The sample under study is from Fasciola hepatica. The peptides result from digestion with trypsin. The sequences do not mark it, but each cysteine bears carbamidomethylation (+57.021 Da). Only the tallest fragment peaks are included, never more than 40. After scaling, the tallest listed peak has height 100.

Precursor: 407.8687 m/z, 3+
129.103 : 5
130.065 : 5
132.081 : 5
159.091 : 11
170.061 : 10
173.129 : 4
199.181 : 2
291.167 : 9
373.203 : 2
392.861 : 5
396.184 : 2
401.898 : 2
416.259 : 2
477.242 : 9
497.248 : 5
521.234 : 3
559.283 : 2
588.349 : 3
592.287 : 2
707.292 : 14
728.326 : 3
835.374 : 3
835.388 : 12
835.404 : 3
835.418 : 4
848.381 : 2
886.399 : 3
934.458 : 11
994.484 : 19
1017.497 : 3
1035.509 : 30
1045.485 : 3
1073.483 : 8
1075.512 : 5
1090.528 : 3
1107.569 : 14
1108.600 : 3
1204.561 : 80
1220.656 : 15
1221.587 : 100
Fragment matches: 129.10 = y_1-H2O, 159.09 = imm(W), 291.17 = y_3, 477.24 = y_4, 707.29 = y_6, 728.33 = b_6-NH3, 835.39 = y_7, 934.46 = y_8, 1017.50 = y_9-H2O, 1035.51 = y_9, 1221.59 = precursor
Call: WTVKDDWSGK
Probability: 99%
Modifications: none; Theoretical neutral mass: 1220.5826 Da; Precursor mass error: +1.4 ppm; Bonds covered: 6 of 9; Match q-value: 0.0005; Precursor neutral mass: 1220.584 Da; Residues the ladder does not order: S8-K10